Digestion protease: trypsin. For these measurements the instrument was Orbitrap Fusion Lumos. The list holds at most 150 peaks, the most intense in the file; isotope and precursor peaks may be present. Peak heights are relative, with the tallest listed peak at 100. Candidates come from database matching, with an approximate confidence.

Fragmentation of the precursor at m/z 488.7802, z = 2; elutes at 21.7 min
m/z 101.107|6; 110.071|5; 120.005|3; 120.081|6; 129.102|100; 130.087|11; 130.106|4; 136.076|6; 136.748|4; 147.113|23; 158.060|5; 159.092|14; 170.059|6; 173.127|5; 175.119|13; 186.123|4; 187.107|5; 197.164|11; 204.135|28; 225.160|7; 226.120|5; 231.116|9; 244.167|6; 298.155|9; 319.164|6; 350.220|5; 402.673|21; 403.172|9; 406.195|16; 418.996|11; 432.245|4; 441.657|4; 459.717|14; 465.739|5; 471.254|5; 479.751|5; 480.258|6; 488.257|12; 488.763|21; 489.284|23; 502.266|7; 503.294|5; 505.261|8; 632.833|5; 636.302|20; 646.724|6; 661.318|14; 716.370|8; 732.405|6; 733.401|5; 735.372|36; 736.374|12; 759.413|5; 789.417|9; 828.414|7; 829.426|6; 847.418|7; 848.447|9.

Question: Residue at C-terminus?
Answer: K (lysine).

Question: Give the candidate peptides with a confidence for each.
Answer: KIVMVSN(deam)GK [99%]

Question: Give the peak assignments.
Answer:
mz,ion
129.102,y(1)-H2O
735.372,y(7)
204.135,y(2)
147.113,y(1)
636.302,y(6)
406.195,y(4)
736.374,y(7)+i
130.087,y(1)-NH3
848.447,y(8)
505.261,y(5)
225.160,b(2)-NH3
319.164,y(3)
101.107,a(1)
187.107,y(2)-NH3
130.106,y(1)-H2O+i
186.123,y(2)-H2O

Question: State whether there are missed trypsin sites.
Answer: Count: 1. Location: after K1.

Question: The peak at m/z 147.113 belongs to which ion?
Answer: What appears at m/z 147.113 is y(1), namely the last residue (K), charge 1+.

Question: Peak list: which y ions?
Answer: y1, y2, y3, y4, y5, y6, y7 and y8.

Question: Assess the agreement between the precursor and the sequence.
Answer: The calculated m/z is 488.7784, so the error is +3.6 ppm.